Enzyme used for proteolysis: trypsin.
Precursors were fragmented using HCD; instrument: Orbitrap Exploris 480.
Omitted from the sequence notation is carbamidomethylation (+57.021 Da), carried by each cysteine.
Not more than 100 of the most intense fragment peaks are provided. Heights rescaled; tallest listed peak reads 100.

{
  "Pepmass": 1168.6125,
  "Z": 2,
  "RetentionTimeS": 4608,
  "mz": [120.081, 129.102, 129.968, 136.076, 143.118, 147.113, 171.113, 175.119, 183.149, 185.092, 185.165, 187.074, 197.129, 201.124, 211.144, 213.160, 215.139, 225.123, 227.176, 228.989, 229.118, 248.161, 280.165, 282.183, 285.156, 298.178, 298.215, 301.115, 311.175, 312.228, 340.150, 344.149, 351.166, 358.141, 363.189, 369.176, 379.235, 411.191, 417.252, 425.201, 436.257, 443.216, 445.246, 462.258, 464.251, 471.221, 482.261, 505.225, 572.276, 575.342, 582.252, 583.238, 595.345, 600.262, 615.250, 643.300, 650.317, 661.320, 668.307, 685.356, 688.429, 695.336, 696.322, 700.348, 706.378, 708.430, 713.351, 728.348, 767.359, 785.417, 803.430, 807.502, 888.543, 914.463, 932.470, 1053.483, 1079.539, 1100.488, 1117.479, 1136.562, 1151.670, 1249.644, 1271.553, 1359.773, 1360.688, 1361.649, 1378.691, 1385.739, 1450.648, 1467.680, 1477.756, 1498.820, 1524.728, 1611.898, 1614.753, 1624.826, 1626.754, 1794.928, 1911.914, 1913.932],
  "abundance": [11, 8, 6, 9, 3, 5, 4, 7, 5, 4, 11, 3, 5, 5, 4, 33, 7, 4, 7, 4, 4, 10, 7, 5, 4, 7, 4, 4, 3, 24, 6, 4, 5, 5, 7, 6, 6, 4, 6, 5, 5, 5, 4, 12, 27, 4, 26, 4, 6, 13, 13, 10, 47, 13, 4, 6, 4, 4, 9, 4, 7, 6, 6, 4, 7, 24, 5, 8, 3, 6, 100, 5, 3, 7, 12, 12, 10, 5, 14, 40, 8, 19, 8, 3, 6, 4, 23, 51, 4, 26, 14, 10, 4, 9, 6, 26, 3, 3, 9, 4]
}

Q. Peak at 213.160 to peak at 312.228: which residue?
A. The two peaks differ by 99.068; this matches valine (V), residue mass 99.068.

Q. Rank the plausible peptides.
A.
#1 LVVLPSLFPVGNGFEVYDNEK (secure)

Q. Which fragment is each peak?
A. 120.081 is imm. F, 129.102 is y1-18, 136.076 is imm. Y, 147.113 is y1, 185.165 is a2, 213.160 is b2, 312.228 is b3, 505.225 is y4, 767.359 is y6, 1100.488 is y9, 1271.553 is y11, 1450.648 is y13-17, 1467.680 is y13, 1614.753 is y14, 1911.914 is y17

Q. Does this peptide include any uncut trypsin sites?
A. Count: 0.